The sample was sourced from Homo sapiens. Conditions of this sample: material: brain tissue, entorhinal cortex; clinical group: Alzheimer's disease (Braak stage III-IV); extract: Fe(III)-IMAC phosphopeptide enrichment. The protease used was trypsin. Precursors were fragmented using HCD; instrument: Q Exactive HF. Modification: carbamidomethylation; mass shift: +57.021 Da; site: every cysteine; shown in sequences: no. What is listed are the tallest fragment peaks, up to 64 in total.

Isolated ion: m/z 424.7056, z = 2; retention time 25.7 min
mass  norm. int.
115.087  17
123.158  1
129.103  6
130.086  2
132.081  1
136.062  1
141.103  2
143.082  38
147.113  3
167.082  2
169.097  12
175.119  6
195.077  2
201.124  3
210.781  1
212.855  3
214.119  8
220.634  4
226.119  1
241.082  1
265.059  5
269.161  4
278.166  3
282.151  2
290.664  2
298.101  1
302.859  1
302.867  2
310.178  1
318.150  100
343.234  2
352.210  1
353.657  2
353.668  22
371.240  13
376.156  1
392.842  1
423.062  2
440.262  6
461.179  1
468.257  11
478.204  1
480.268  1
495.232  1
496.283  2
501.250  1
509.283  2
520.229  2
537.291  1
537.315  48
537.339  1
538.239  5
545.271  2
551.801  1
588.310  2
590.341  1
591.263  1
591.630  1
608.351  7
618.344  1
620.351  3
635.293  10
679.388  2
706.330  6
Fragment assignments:
y1: 175.119
y3: 371.240
y4: 538.239
y5: 635.293
y5²⁺: 318.150
y6: 706.330
y6²⁺: 353.668
b2: 143.082
b3: 214.119
y4-H3PO4: 440.262
y4-H2O: 520.229
y4-H3PO4²⁺: 220.634
y5-H3PO4: 537.315
y5-H3PO4²⁺: 269.161
y6-H3PO4: 608.351
y7-H3PO4: 679.388
a2: 115.087
internal-AP-CO: 141.103
internal-AP: 169.097
internal-PS[+79.9663]: 265.059
internal-PS[+79.9663]PV: 461.179
Peptide: AAAPS[+79.9663]PVR
Estimated confidence: 0.99
Modified residues: phosphorylation on S5; Calculated mass: 847.3953 Da; Bonds covered: 5 of 7; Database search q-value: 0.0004; Observed mass: 847.397 Da; Peptide ends: one end was not made by the enzyme